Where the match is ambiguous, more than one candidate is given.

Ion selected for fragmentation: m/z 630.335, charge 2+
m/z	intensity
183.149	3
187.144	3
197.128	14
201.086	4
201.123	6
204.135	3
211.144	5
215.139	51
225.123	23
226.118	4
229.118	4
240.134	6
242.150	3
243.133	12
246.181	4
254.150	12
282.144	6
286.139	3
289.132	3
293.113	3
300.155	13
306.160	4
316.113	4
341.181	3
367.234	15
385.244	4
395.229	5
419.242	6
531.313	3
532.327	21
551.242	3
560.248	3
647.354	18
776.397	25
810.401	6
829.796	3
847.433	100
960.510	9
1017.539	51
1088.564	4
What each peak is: 201.086 is internal-AE, 201.123 is internal-DI-CO, 215.139 is a2, 225.123 is b2-H2O, 229.118 is internal-DI, 242.150 is internal-GIA, 243.133 is b2, 282.144 is b3-H2O, 289.132 is y2-NH3, 300.155 is b3, 306.160 is y2, 316.113 is internal-AED, 395.229 is b4-H2O, 419.242 is y3, 532.327 is y4, 647.354 is y5, 776.397 is y6, 847.433 is y7, 960.510 is y8, 1017.539 is y9
Proposed peptides:
1. ELGIAEDILMR (0.99)
Elemental formula: C54H94N14O18S; Monoisotopic mass: 1258.6591 Da; Bond coverage: 8 of 10; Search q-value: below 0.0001; Source protein: GMP synthase [glutamine-hydrolyzing] (guaA, Q8KFZ5); Location: 381-391; Species: Chlorobaculum tepidum; Neutral mass: 1258.655 Da; Residues whose order the peaks leave open: E1-L2, M10-R11

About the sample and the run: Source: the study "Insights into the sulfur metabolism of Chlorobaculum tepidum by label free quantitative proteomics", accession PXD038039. The sample was taken from Chlorobaculum tepidum TLS. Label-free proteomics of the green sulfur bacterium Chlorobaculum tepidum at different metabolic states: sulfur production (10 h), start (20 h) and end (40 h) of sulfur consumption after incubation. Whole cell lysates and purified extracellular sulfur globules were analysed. Sample details: material: whole cell lysate; time: 20 hours post incubation. Enzyme: trypsin. The fragments were produced by HCD.